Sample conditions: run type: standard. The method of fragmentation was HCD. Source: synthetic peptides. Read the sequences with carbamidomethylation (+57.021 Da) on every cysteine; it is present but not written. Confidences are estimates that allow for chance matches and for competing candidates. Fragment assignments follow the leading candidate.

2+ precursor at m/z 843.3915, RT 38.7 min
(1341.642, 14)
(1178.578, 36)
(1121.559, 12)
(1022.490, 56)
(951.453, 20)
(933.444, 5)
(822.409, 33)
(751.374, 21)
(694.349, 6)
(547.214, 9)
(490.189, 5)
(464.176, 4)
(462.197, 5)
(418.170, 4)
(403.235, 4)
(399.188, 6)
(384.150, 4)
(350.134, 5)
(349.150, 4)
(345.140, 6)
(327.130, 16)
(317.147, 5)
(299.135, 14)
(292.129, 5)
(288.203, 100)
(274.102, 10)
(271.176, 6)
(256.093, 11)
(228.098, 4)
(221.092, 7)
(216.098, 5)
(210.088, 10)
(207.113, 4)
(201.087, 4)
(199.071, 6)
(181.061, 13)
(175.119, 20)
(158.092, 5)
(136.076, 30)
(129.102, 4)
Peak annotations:
imm. Y: 136.076
y1-NH3: 158.092
y1: 175.119
b2-H2O: 199.071
int. AE: 201.087
int. SGA: 216.098
int. YG: 221.092
b3-H2O: 256.093
y2-NH3: 271.176
b3: 274.102
y2: 288.203
int. GAY: 292.129
a4: 317.147
b4-H2O: 327.130
b4: 345.140
int. GAYG: 349.150
int. SFD: 350.134
b5-H2O: 490.189
b6-H2O: 547.214
y6: 694.349
y7: 751.374
y8: 822.409
y9-H2O: 933.444
y9: 951.453
y10: 1022.490
y11: 1121.559
y12: 1178.578
y13: 1341.642
Candidates:
* ESGAYGVAEAGGSFDLR (confidence 99%)
Mass error: -0.5 ppm | Bond coverage: 11 of 16